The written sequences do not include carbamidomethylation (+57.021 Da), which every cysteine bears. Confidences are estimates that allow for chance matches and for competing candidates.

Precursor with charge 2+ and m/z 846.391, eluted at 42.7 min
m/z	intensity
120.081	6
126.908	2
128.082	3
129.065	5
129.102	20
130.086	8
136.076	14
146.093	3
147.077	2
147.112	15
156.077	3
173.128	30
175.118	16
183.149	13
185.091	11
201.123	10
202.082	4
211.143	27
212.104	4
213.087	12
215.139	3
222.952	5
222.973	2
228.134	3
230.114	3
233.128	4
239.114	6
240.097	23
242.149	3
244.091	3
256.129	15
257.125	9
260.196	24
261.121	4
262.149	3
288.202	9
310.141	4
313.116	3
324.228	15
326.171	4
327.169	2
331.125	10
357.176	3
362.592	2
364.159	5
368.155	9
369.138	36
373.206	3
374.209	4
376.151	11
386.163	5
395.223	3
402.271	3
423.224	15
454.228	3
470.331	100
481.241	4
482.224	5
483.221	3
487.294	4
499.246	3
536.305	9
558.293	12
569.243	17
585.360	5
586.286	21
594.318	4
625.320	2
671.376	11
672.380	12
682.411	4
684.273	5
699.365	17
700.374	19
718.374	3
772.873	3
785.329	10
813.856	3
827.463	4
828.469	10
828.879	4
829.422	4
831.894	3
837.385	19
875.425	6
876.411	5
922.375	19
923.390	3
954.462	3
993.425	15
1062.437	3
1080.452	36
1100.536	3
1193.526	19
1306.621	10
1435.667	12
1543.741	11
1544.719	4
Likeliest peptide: QQELLSAHTDFCSR, very high, 99%
Modified residues: only the fixed ones
Calculated monoisotopic mass: 1690.7733 Da
Intensity explained: 34%
Backbone bonds with an ion: 11 of 13
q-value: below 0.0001
Protein: E3 ubiquitin-protein ligase ZNF598 (Znf598, Q80YR4)
Protein's organism: Mus musculus
Neutral mass: 1690.767 Da
Peak labels: immonium F (120.08), y(1) (175.12), b(2)-H2O (239.11), b(2)-NH3 (240.10), b(2) (257.13), y(2) (262.15), b(3)-H2O (368.16), b(3)-NH3 (369.14), b(3) (386.16), b(8)^2 (454.23), b(4)-H2O (481.24), b(4)-NH3 (482.22), b(4) (499.25), y(4) (569.24), b(5)-H2O (594.32), y(5) (684.27), b(6) (699.37), y(6) (785.33), p-H2O^2 (837.39), y(7) (922.38), y(8) (993.43), y(9)-H2O (1062.44), y(9) (1080.45), y(10) (1193.53), y(11) (1306.62), y(12) (1435.67)

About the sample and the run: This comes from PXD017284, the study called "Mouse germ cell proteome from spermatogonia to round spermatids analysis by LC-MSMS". The sample under study is from Mus musculus. Recorded for this sample: material: male germ cells; fraction: fraction 1. Proteolysis was carried out with trypsin. Acquired on Q Exactive HF with HCD.